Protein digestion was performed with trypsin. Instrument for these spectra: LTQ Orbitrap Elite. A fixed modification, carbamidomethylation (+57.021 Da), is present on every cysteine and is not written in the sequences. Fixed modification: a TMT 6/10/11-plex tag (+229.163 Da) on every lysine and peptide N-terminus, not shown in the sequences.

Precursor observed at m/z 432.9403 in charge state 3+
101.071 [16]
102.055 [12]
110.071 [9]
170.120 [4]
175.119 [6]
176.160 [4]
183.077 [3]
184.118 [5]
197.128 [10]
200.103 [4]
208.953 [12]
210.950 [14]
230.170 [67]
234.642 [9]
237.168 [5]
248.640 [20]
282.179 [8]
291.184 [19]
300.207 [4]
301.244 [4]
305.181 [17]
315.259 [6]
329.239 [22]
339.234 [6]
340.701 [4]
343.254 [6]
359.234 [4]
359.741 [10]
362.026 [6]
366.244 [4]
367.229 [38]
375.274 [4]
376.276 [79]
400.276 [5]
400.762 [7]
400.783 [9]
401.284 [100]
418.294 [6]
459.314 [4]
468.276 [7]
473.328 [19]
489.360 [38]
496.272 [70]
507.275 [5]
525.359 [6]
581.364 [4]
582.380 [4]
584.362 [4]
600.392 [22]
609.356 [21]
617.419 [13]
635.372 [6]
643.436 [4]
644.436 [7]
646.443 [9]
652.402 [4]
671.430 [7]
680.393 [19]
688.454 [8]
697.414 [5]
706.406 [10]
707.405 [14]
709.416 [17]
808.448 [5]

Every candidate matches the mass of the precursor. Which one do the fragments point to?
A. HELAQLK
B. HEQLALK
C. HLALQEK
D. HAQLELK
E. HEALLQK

(A)
The b and y ions that match come to 13 for A, 7 for B, 3 for C, 6 for D and 8 for E.

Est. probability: 0.99
Labelled peaks:
101.07  Imm-Q
102.06  Imm-E
110.07  Imm-H
184.12  b1^2+
200.10  int AQ
230.17  intact tag
248.64  b2^2+
305.18  b3^2+
339.23  a1
340.70  b4^2+
367.23  b1
376.28  y1
468.28  a2
489.36  y2
496.27  b2
581.36  a3
600.39  y3-17
609.36  b3
617.42  y3
652.40  a4
671.43  y4-17
680.39  b4
688.45  y4
808.45  b5